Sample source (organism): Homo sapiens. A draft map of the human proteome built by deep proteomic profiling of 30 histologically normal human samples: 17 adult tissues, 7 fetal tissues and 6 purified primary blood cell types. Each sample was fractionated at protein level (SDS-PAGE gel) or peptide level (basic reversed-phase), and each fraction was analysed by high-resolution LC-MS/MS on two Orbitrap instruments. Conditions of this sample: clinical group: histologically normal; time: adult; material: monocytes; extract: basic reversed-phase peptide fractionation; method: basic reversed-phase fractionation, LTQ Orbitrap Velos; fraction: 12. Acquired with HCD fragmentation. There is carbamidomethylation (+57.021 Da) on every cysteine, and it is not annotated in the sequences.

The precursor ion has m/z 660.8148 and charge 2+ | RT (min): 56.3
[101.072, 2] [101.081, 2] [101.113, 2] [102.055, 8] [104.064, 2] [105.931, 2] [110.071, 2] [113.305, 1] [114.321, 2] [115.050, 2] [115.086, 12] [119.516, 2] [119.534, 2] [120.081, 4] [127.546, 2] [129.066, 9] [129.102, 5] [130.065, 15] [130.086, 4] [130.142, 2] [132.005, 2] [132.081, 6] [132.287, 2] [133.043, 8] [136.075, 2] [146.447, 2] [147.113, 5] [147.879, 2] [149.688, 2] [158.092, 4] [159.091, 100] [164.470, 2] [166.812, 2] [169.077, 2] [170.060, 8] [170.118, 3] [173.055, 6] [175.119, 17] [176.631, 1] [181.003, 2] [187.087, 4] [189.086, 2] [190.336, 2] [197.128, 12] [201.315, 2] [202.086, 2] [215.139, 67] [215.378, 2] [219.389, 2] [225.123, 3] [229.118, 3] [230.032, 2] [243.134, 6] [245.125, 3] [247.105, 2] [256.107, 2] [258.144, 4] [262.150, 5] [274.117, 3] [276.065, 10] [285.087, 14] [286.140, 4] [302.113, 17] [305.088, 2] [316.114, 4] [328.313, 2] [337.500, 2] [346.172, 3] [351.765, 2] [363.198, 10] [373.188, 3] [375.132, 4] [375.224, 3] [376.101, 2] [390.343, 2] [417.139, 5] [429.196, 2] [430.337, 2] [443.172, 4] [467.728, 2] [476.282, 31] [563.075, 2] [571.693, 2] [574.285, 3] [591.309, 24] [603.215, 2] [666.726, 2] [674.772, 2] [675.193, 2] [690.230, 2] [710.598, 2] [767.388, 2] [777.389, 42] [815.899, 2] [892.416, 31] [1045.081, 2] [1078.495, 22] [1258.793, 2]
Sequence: EIWDWDLTSR
How sure: 0.99
Theoretical neutral mass: 1319.6146 Da | Bond coverage: 8 of 9 | Protein: Protein kinase C beta type (PRKCB, P05771) | Position in protein: 243-252 | Precursor neutral mass: 1319.615 Da
Annotation: 159.091 (imm. W) | 215.139 (a2) | 777.389 (y6) | 892.416 (y7) | 476.282 (y4) | 591.309 (y5) | 1078.495 (y8) | 302.113 (int WD) | 175.119 (y1) | 363.198 (y3) | 102.055 (a1) | 243.134 (b2) | 262.150 (y2) | 417.139 (int DWD) | 158.092 (y1-NH3) | 346.172 (y3-NH3) | 245.125 (y2-NH3) | 225.123 (b2-H2O) | 229.118 (int DL) | 274.117 (int WD-CO) | 574.285 (y5-NH3) | 603.215 (int WDWD) | 189.086 (int TS)